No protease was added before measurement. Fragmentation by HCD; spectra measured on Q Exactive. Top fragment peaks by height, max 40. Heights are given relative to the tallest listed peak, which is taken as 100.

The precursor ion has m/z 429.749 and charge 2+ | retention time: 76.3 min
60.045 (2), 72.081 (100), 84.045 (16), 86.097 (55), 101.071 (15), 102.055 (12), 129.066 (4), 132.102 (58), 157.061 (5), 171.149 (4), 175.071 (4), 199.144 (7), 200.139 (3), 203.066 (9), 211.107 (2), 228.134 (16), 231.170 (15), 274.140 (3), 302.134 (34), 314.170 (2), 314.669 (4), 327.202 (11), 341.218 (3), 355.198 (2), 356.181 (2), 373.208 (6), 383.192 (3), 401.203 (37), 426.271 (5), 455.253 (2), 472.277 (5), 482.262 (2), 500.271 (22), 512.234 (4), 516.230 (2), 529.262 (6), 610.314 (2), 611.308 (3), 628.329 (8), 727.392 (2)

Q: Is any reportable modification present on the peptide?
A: Modifications to report: none.

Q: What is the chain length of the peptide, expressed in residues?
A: It contains 8 residues.

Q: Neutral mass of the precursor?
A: 857.483 Da, found by subtracting 1.00728 from the m/z and multiplying the difference by 2.

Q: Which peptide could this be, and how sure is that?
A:
1) SDVVVQVL (prob. 0.99)

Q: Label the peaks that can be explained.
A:
- 60.045: a1
- 72.081: immonium V
- 84.045: immonium Q-NH3
- 86.097: immonium L/I
- 101.071: immonium Q
- 132.102: y1
- 171.149: VV-CO internal
- 175.071: a2
- 199.144: VV internal
- 200.139: VQ-CO internal
- 203.066: b2
- 228.134: VQ internal
- 231.170: y2
- 274.140: a3
- 302.134: b3
- 314.170: DVV internal
- 327.202: VVQ internal
- 341.218: y3-H2O
- 373.208: a4
- 383.192: b4-H2O
- 401.203: b4
- 426.271: VVVQ internal
- 472.277: a5
- 482.262: b5-H2O
- 500.271: b5
- 610.314: b6-H2O
- 611.308: b6-NH3
- 628.329: b6
- 727.392: b7